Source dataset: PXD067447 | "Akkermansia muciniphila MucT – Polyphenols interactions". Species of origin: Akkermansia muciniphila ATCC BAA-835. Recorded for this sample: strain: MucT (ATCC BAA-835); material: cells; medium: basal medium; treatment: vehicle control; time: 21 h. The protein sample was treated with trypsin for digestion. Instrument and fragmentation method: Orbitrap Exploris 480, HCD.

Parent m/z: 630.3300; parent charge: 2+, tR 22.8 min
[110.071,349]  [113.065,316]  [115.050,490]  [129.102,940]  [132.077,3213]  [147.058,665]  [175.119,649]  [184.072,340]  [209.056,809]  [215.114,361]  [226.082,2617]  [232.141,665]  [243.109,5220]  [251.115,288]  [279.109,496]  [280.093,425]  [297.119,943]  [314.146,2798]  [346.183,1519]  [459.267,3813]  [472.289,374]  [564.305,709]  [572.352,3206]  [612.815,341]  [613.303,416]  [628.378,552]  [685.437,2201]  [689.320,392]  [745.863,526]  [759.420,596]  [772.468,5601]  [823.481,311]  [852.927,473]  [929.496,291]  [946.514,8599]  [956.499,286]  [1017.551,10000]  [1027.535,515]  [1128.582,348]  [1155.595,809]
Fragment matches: 175.119 (y(1) +R), 232.141 (y(2) +G), 346.183 (y(3) +N), 459.267 (y(4) +L), 572.352 (y(5) +I), 685.437 (y(6) +L), 772.468 (y(7) +S), 946.514 (y(9) +AC), 314.146 (b(3) +ANQ), 215.114 (y(2)-NH3), 929.496 (y(9)-NH3), 297.119 (b(3)-NH3), 243.109 (int. NQ)
ID: ANQACSLILNGR (99%)
Mods: none
Molecular formula: C51H90N18O17S
Share of listed intensity explained: 57%
Bond coverage: 8 of 11
Species: Akkermansia muciniphila
Precursor neutral mass: 1258.645 Da
Termini: one end was not made by the enzyme
Order taken from the database: A1-Q3, A4-C5